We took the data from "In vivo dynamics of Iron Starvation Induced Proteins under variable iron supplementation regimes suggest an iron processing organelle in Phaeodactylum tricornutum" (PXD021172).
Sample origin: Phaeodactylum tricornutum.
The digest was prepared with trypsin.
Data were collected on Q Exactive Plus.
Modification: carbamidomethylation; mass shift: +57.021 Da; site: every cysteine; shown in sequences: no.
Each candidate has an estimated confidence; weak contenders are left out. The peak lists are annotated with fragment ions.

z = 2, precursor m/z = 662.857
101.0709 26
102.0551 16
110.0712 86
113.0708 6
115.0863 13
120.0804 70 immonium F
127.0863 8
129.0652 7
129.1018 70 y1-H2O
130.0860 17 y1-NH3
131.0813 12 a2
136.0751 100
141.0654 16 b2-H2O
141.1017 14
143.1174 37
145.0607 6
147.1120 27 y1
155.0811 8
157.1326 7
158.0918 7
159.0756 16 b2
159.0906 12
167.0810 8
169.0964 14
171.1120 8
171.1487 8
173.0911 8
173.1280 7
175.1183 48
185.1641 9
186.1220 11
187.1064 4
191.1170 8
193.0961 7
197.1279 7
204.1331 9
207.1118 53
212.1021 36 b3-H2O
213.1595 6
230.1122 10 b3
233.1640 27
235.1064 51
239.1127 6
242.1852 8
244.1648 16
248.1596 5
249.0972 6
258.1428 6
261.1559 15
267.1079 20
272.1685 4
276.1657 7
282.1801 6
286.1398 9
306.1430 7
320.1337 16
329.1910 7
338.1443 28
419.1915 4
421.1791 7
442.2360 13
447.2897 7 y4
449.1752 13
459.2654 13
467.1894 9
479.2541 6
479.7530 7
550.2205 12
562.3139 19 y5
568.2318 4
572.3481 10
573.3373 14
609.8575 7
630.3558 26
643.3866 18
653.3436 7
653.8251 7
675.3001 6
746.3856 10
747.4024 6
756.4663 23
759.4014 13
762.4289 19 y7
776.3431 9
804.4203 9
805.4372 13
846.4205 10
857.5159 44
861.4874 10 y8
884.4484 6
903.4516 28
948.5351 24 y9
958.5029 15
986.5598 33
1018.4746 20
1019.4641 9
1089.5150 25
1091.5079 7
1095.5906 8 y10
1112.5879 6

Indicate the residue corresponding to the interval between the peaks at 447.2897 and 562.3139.
Difference 115.0242, in line with aspartate (D) (residue mass 115.0269).

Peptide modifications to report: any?
No, none.

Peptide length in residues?
13 residues.

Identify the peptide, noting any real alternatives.
1. GTAFSVTVDATKK (0.95)
Probably co-isolated: EAHETLAIAVNR [z=2] - 175.12 [y1]; 338.14 [b3]; 459.27 [y4]; 568.23 [b5]; 572.35 [y5]; 643.39 [y6]; 756.47 [y7]; 857.52 [y8]; 986.56 [y9]